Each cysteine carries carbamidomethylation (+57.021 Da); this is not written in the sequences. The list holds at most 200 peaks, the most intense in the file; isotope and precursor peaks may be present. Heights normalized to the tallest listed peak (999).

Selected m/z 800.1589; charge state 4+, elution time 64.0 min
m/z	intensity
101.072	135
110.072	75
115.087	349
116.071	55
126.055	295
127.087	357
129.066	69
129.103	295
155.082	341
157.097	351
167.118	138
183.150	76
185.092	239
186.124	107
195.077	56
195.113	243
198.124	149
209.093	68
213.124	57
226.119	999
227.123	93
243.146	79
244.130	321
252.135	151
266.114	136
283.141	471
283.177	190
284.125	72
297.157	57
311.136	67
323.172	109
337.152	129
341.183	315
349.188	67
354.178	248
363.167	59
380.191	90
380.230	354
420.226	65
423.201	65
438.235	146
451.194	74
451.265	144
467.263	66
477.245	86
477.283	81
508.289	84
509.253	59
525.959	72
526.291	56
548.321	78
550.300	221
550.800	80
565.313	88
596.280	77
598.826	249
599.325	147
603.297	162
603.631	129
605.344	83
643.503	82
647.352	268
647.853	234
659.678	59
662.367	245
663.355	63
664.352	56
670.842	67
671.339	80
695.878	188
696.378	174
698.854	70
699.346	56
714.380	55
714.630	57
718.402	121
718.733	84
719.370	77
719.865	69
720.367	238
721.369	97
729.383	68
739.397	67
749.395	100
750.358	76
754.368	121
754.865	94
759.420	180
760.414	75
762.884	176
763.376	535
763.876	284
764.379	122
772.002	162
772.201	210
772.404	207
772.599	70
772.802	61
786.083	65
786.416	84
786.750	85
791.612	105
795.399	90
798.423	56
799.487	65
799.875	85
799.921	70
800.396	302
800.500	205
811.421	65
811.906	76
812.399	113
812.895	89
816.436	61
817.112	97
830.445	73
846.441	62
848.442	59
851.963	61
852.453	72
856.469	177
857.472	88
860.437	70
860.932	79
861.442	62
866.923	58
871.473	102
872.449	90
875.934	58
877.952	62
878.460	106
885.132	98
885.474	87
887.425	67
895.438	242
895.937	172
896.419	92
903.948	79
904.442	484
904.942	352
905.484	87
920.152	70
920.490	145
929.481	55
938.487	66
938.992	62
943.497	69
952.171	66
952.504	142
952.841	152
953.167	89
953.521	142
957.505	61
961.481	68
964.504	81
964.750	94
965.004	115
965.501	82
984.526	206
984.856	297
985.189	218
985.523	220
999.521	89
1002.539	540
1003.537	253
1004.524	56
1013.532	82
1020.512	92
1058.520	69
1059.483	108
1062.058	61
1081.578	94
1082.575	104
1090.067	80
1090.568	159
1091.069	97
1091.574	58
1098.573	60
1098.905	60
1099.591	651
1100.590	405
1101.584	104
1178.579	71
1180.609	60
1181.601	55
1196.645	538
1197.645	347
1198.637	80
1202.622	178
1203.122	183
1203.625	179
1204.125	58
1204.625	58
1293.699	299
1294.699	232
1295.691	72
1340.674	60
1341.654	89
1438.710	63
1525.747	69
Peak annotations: 226.119 y2-H2O, 1099.591 y11, 1002.539 y10, 1196.645 y12, 763.376 b16^2, 904.442 b19^2, 283.141 int(PQG), 1100.590 y11 iso1, 380.230 int(PPGK), 904.942 b19^2 iso1, 157.097 a2, 1197.645 y12 iso1, 244.130 y2, 341.183 y3, 1293.699 y13, 763.876 b16^2 iso1, 647.352 y13^2, 1003.537 y10 iso1, 598.826 y12^2, 354.178 int(QPQ), 895.438 b19-H2O^2, 185.092 b2, 720.367 y7, 647.853 y13^2 iso1, 1294.699 y13 iso1, 550.300 y11^2, 283.177 int(PGK), 695.878 y14^2, 696.378 y14^2 iso1, 895.937 b19-H2O^2 iso1, 252.135 int(PPG), 599.325 y12^2 iso1, 438.235 y4, 101.072 Imm-Q, 764.379 b16^2 iso2, 754.368 b16-H2O^2, 323.172 y3-H2O, 1101.584 y11 iso2, 749.395 b8, 721.369 y7 iso1, 754.865 b16-H2O^2 iso1, 227.123 y2-H2O iso1, 380.191 int(PQGP), 565.313 int(PGKPQG), 905.484 y9, 477.245 int(PQGPP), 508.289 int(PGKPQ), 605.344 int(PPGKPQ), 477.283 int(PPGKP), 550.800 y11^2 iso1, 811.906 b17^2, 1525.747 b16, 129.066 y1-H2O, 943.497 b10, 349.188 int(GPPP), 467.263 b5, 420.226 y4-H2O, 846.441 b9, 866.923 b18-H2O^2, 875.934 b18^2, 699.346 b15^2
Best match: SPPGKPQGPPPQGGN[Deamidated]QPQGPPPPPGKPQGPPPQ, 30%; or SPPGKPQGPPPQGGNQ[Deamidated]PQGPPPPPGKPQGPPPQ, 30%; or SPPGKPQGPPPQ[Deamidated]GGNQPQGPPPPPGKPQGPPPQ, 25%
Same sequence; the site is what is uncertain.

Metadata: The sample under study is from Homo sapiens. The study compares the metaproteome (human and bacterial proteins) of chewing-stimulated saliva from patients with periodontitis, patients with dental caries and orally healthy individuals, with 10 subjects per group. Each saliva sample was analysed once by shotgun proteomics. Sample details: material: stimulated saliva; extract: LysC and trypsin digest; method: nano-LC C18 reversed phase, Q Exactive HF, top12 DDA HCD. Tandem mass spectra were obtained by HCD.